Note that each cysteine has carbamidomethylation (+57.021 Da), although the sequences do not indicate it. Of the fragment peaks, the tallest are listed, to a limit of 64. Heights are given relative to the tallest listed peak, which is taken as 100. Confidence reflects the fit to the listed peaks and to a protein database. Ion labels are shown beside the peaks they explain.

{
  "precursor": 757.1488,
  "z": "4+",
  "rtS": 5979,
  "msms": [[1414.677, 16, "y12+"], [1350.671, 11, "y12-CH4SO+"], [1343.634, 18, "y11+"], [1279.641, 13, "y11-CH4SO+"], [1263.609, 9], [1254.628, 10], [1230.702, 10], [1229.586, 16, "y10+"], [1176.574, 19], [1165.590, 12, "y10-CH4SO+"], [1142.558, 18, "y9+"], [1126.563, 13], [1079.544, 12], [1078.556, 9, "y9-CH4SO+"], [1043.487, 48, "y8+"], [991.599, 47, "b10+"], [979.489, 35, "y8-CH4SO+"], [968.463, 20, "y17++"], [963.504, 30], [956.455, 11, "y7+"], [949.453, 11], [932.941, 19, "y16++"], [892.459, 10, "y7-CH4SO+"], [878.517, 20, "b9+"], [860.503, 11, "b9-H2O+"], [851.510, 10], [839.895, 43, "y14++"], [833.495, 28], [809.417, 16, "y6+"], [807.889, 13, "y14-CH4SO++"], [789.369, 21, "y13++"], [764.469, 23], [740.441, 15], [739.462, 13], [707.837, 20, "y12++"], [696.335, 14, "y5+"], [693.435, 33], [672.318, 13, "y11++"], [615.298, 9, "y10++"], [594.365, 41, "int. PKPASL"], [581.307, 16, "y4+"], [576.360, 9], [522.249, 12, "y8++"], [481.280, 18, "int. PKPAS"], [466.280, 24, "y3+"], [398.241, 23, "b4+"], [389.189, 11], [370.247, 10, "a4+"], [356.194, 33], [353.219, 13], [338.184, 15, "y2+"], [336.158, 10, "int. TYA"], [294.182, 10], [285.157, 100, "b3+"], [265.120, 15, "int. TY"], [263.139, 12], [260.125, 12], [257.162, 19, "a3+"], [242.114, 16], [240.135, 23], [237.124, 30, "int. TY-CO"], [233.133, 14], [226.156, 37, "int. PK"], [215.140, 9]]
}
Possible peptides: {"GNLIPKPASLVASVTYANSVSM[+15.9949]LDDKYR": 0.99}
Monoisotopic mass: 3024.5590 Da; Bonds covered: 19 of 27; Protein match: Apolipophorin protein (I, G1UIS8); Residues: 1645-1672; Observed mass: 3024.566 Da; Stretches of unproven order: G1-L3, P5-S9, S13-V14, Y27-R28

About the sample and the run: The sample material stems from Bombyx mori. The protease here was trypsin. Recorded with HCD fragmentation (instrument: Orbitrap Exploris 480).